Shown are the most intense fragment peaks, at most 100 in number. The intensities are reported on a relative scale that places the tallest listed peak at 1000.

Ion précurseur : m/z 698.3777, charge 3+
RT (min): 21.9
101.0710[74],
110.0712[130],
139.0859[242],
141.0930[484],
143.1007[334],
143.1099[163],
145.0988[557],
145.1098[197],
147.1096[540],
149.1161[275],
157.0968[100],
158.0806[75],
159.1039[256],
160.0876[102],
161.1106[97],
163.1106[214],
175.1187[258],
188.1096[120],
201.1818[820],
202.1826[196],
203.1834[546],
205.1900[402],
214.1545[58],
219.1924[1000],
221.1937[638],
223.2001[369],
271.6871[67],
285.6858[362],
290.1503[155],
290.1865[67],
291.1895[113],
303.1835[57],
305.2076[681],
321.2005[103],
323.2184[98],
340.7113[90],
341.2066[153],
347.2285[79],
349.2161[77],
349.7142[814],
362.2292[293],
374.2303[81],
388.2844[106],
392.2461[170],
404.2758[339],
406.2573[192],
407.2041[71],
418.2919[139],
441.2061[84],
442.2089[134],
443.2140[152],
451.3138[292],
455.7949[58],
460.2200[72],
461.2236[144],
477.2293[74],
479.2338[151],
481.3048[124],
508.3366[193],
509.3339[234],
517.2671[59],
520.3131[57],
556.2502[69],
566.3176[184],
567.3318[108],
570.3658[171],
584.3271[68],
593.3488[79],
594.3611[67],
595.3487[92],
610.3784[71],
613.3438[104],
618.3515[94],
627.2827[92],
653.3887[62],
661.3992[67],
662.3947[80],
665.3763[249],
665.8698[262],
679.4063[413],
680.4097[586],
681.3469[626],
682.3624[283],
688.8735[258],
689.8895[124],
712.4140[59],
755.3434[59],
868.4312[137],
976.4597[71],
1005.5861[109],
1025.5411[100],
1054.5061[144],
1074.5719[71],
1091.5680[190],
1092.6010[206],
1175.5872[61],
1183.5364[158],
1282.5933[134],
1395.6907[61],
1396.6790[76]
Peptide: K[iTRAQ8plex]HQLVEADIQAHEDR
Probability: 60%
Alternative assignments: [iTRAQ8plex]-KHQLVEADIQAHEDR (prob. 30%)
Species: Penaeus vannamei | Precursor neutral mass: 2092.111 Da
Assignments (best match): 101.0710 [immonium Q] | 110.0712 [immonium H] | 175.1187 [y1] | 285.6858 [b2 2+] | 290.1503 [y2] | 340.7113 [b3-H2O 2+] | 341.2066 [b3-NH3 2+] | 349.7142 [b3 2+] | 406.2573 [b4 2+] | 455.7949 [b5 2+] | 520.3131 [b6 2+] | 556.2502 [y4] | 570.3658 [b2] | 613.3438 [b8 2+] | 627.2827 [y5] | 680.4097 [b3-H2O] | 755.3434 [y6] | 868.4312 [y7] | 1054.5061 [y9] | 1183.5364 [y10] | 1282.5933 [y11] | 1395.6907 [y12]

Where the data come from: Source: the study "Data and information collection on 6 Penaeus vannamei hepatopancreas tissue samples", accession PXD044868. Sample species: Penaeus vannamei. Sample conditions: material: hepatopancreas; treatment: white spot syndrome virus infection; time: 12 h post infection. The proteins underwent trypsin digestion. The instrument used was Q Exactive HF.